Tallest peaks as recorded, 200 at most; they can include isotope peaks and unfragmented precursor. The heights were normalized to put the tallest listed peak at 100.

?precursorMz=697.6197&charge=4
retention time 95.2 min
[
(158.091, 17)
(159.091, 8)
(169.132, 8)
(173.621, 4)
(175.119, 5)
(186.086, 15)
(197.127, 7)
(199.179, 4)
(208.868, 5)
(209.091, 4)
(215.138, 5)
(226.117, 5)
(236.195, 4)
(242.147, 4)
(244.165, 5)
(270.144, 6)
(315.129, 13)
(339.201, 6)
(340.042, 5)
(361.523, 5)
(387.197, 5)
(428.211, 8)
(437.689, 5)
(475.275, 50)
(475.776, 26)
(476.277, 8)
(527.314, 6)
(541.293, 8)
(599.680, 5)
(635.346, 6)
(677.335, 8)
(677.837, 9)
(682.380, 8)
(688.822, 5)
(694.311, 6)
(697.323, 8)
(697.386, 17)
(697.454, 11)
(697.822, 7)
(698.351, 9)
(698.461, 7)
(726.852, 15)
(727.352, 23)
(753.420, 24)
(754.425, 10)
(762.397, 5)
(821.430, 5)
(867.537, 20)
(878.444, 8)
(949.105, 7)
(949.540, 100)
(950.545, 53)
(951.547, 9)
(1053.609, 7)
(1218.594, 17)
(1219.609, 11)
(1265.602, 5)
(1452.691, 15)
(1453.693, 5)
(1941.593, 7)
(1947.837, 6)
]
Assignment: [Carbamidomethyl]-GAEILADTFKDYAVSTVPVADGLHLK (40%)
Labelled peaks:
949.540 y9
950.545 y9 isotope
475.275 y9(2+)
475.776 y9(2+) isotope
753.420 y7
727.352 b7
1218.594 b11
158.091 a2
1452.691 b13
726.852 b13(2+)
186.086 b2
315.129 b3
754.425 y7 isotope
951.547 y9 2nd isotope
682.380 y6
428.211 b4
476.277 y9(2+) 2nd isotope
169.132 int VP-CO
541.293 b5
197.127 int VP
1453.693 b13 isotope

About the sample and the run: The sample material stems from Homo sapiens. Proteolysis was carried out with trypsin. Measured on Orbitrap Fusion Lumos (HCD).